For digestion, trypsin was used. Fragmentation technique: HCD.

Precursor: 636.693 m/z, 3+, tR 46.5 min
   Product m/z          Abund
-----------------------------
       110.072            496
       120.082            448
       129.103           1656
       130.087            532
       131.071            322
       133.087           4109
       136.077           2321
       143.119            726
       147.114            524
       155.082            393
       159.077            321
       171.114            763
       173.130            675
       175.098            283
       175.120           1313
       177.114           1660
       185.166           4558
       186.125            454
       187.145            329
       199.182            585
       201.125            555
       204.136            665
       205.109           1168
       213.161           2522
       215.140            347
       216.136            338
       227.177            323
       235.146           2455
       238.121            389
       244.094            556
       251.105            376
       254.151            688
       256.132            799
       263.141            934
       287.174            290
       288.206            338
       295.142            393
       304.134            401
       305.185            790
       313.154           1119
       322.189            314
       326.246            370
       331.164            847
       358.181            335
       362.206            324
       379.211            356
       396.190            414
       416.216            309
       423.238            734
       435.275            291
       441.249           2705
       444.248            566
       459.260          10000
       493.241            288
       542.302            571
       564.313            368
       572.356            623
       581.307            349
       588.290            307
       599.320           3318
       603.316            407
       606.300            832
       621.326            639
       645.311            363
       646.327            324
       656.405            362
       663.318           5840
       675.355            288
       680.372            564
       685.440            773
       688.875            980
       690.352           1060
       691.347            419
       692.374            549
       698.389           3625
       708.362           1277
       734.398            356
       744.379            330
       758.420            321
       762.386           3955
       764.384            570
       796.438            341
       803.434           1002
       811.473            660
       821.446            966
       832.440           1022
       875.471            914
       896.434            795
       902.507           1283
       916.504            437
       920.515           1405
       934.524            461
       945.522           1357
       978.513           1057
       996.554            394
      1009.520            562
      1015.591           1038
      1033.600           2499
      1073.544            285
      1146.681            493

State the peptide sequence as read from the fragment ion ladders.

The precursor m/z of 636.693 at charge 3+ translates to a neutral mass of 1907.057 Da.

Here is the y series, read from the C-terminus and starting from water plus a proton (19.018):
y1 147.114: +128.096 = K
y2 204.136: +57.022 = G
y3 305.185: +101.049 = T
y4 362.206: +57.021 = G
y5 459.260: +97.054 = P
y6 606.300: +147.040 = M(+15.99)
y7 663.318: +57.018 = G
y8 762.386: +99.068 = V
y9 875.471: +113.085 = L/I
Whole peptide (MH+) minus the last y ion: 1032.59 = a gap, not read here

Here is the b series, read from the N-terminus and starting from a proton (1.007):
b2 213.161: +212.154 = a gap, perhaps L/I + V
b3 326.246: +113.085 = L/I
b? 656.405: +330.159 = a gap, not read here
b? 920.515: +264.110 = a gap, perhaps T + Y
b? 1033.600: +113.085 = L/I
b? 1146.681: +113.081 = L/I

That gives (212.154 Da)L(330.159 Da)(264.110 Da)LLVGM[Oxidation]PGTGK; these steps do not settle the rest. Read L as L or I.

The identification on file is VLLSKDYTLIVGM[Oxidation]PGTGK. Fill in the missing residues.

- VL: calculated 212.152, observed 212.154
- SKD: calculated 330.154, observed 330.159
- YT: calculated 264.111, observed 264.110
The whole peptide comes to 1907.044 Da, against 1907.057 measured.

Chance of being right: 99%
Peaks accounted for: 129.103 [y1-H2O]; 130.087 [y1-NH3]; 136.077 [imm Y]; 147.114 [y1]; 155.082 [internal PG]; 159.077 [internal GT]; 173.130 [internal LS-CO]; 185.166 [a2]; 186.125 [y2-H2O]; 187.145 [internal TL-CO]; 199.182 [internal LL-CO]; 201.125 [internal LS]; 204.136 [y2]; 213.161 [b2]; 215.140 [internal TL]; 216.136 [internal SK]; 227.177 [internal LL]; 238.121 [internal PGT-H2O]; 256.132 [internal PGT]; 287.174 [y3-H2O]; 295.142 [y6-NH3 2+]; 304.134 [internal VGM[Oxidation]]; 305.185 [y3]; 313.154 [internal PGTG]; 326.246 [b3]; 331.164 [internal SKD]; 362.206 [y4]; 441.249 [y5-H2O]; 444.248 [internal LSKD]; 459.260 [y5]; 588.290 [y6-H2O]; 599.320 [y7-CH4SO]; 606.300 [y6]; 645.311 [y7-H2O]; 656.405 [b6]; 663.318 [y7]; 698.389 [y8-CH4SO]; 744.379 [y8-H2O]; 762.386 [y8]; 811.473 [y9-CH4SO]; 875.471 [y9]; 902.507 [b8-H2O]; 920.515 [b8]; 1015.591 [b9-H2O]; 1033.600 [b9]; 1146.681 [b10]